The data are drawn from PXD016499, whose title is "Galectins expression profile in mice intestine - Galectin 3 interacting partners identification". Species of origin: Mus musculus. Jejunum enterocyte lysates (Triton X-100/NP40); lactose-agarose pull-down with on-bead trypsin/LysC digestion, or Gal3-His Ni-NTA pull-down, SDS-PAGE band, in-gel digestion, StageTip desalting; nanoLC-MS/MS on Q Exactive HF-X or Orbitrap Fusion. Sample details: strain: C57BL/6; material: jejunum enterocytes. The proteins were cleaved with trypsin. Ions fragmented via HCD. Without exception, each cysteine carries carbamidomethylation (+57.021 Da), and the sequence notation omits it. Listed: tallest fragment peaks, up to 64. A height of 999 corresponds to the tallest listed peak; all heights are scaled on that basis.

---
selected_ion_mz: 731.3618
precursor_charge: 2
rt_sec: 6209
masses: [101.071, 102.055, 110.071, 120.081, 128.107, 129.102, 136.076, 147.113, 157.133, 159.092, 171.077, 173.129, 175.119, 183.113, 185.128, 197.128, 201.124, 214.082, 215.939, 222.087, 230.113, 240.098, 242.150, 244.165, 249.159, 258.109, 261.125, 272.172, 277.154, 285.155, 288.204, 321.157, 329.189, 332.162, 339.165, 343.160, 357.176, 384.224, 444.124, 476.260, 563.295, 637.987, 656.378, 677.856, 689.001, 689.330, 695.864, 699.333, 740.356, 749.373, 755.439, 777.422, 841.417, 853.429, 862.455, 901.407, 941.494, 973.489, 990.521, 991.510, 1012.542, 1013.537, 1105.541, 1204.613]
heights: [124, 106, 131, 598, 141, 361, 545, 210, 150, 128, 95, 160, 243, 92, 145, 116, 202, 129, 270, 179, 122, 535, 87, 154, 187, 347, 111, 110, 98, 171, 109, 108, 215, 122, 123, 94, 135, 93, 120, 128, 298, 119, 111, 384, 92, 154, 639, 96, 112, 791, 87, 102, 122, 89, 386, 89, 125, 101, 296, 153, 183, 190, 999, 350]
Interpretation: [Acetyl]-NTVDQIWSFGPR (fairly high)
Bond coverage: 10 of 11 | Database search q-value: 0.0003 | From protein: Elongation factor-like GTPase 1 (Efl1, Q8C0D5) | Order taken from the database: N1-T2
Fragment matches: 175.119 -> y1 +R, 272.172 -> y2 +P, 329.189 -> y3 +G, 476.260 -> y4 +F, 563.295 -> y5 +S, 749.373 -> y6 +W, 862.455 -> y7 +I, 990.521 -> y8 +Q, 1105.541 -> y9 +D, 1204.613 -> y10 +V, 258.109 -> b2 +[Acetyl]-NT, 357.176 -> b3 +V, 973.489 -> y8-NH3, 240.098 -> b2-H2O, 339.165 -> b3-H2O, 230.113 -> a2, 173.129 -> TV-CO internal, 183.113 -> TV-H2O internal, 201.124 -> TV internal, 242.150 -> QI internal, 343.160 -> VDQ internal, 101.071 -> imm. Q, 120.081 -> imm. F, 159.092 -> imm. W